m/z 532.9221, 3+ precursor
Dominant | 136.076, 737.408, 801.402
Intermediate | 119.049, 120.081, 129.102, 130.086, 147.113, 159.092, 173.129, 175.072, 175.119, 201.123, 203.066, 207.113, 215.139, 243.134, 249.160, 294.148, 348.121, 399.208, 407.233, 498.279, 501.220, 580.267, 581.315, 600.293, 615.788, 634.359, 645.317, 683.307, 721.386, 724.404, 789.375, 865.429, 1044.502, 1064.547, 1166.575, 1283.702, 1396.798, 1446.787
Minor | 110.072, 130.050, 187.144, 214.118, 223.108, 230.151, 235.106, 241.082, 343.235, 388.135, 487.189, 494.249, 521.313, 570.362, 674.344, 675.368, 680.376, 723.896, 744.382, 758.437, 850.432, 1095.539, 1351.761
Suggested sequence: IEEEVM(+15.99)ESNILM(+15.99)K
Confidence: probable, 90%
Calculated monoisotopic mass: 1595.7423 Da
Precursor mass error: +1.4 ppm
Intensity explained: 18%
Bonds covered: 9 of 12
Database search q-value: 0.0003
From protein: GB1/RHD3-type G domain-containing protein (SEY1, A0A8S8ZF01)
Protein's organism: Sordaria macrospora
Measured neutral mass: 1595.744 Da
Order not shown by the fragments: I1-E2, N9-I10
Assigned peaks: 147.113: y1, 294.148: y2, 407.233: y3, 634.359: y5, 721.386: y6, 850.432: y7, 243.134: b2, 501.220: b4, 600.293: b5, 129.102: y1-H2O, 130.086: y1-NH3, 230.151: y2-CH4SO, 343.235: y3-CH4SO, 570.362: y5-CH4SO, 215.139: a2

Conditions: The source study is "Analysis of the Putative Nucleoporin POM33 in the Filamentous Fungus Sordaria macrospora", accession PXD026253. Organism of origin: Sordaria macrospora. The study asks which proteins interact with the putative nucleoporin POM33 in Sordaria macrospora, and whether it anchors the STRIPAK complex. TagRFP-T pulldowns from a POM33-TagRFP-T complemented deletion strain were compared with a free TagRFP-T control strain, with three biological replicates in two independent experiments, followed by label-free quantification. Experimental condition: material: mycelium; medium: biomalt maize medium (BMM), liquid; time: 3 days growth; extract: anti-TagRFP-T pulldown, in-gel tryptic digest. Enzyme used for proteolysis: trypsin. Instrument | Q Exactive HF. Where isotope peaks gave a fragment's charge, it was converted to its singly charged m/z.